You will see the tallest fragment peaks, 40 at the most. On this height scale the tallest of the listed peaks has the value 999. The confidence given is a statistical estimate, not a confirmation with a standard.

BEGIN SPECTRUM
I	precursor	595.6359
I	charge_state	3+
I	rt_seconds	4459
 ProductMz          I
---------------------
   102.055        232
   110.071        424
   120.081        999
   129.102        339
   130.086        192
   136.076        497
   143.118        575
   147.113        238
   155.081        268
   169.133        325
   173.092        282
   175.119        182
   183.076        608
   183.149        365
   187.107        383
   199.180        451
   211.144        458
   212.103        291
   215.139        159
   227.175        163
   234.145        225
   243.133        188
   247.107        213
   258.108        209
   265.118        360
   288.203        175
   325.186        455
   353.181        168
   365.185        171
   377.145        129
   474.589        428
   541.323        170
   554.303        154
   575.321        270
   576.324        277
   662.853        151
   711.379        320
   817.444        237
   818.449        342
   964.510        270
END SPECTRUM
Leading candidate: EYAPPVQEFAVHELR 90%
Elemental formula: C82H121N21O24 | Bond coverage: 5 of 14 | Species: Brugia malayi
Peak identities: a1 = 102.055, imm. H = 110.071, imm. F = 120.081, imm. Y = 136.076, y1 = 175.119, a2 = 265.118, y2 = 288.203, internal PVQ = 325.186, y12+++ = 474.589, y4 = 554.303, y11++ = 662.853, y12++ = 711.379
Another precursor seems to contribute: EAGILEPLMSK/2 at m/z 594.32, with y1 = 147.113, y2 = 234.145, b3 = 258.108, y3 = 365.185, y5 = 575.321, y7 = 817.444

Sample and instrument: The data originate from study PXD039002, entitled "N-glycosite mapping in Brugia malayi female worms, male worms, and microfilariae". This one is from Brugia malayi. The sample: material: microfilariae; time: microfilariae; treatment: PNGase F deglycosylation in 18O water; extract: total tryptic peptides (no enrichment). Digestion: trypsin. Run on Q Exactive, fragmented with HCD.